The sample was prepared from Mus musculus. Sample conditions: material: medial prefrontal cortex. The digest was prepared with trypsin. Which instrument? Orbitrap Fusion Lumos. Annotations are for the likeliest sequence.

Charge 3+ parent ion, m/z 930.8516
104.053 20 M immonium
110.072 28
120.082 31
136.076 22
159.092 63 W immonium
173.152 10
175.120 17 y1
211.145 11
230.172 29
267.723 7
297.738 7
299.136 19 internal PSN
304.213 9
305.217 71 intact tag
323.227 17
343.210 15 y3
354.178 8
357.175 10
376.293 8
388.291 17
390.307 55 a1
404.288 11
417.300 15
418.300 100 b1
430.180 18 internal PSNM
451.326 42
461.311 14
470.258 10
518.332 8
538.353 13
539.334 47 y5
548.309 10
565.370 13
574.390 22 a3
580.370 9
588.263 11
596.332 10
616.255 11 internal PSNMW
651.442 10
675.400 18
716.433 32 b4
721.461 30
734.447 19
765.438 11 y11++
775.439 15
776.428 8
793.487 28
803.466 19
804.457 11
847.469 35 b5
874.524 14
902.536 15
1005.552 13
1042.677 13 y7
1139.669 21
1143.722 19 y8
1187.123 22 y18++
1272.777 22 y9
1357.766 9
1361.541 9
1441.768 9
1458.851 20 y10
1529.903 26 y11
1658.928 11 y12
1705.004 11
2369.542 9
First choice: [+304.2071]-IPSNMWVEAWETAK[+304.2071]PVPAR, probability 99%
Elemental formula: C116[13C]14H202N28[15N]4O33S
Theoretical neutral mass: 2789.5184 Da
Precursor mass error: +5.2 ppm
Bonds covered: 12 of 18
Source protein: Rab3 GTPase-activating protein catalytic subunit (Rab3gap1, Q80UJ7)
Position in protein: 731-749
Protein's organism: Mus musculus
Measured neutral mass: 2789.533 Da